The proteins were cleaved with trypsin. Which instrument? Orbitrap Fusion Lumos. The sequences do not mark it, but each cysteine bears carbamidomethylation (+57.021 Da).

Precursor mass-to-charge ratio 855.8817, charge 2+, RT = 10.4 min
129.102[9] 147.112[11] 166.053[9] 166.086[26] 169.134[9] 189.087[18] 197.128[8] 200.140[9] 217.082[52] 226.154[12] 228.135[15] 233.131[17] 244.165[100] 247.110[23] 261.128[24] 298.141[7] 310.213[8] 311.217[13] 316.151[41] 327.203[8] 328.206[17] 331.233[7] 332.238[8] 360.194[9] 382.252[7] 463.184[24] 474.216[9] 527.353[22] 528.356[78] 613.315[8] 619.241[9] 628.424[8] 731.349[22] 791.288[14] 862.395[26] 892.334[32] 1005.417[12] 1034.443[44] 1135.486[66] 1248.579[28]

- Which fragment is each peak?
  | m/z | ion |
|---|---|
| 147.11 | y1 |
| 244.17 | y2 |
| 474.22 | y4 |
| 731.35 | y7 |
| 862.40 | y8 |
| 1034.44 | y10 |
| 1135.49 | y11 |
| 1248.58 | y12 |
| 217.08 | b2 |
| 316.15 | b3 |
| 463.18 | b4 |
| 129.10 | y1-H2O |
| 226.15 | y2-H2O |
| 298.14 | b3-H2O |
| 613.32 | b6-CH4SO |
| 189.09 | a2 |
| 233.13 | int M[Oxidation]L-CO |
| 247.11 | int VM[Oxidation] |
| 261.13 | int M[Oxidation]L |
| 360.19 | int VM[Oxidation]L |

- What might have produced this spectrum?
  - SEVM[Oxidation]LTGDMGSLDDPK (99%)

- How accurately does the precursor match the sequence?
  Theoretical m/z 855.8817; mass error 0.0 ppm.

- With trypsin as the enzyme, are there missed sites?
  Missed sites: 0.

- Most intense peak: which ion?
  m/z 244.165 is identified as y2, representing the last 2 residues (PK), charge 1+.

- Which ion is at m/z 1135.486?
  The signal at m/z 1135.486 is annotated y11: the last 11 residues (TGDMGSLDDPK), charge 1+.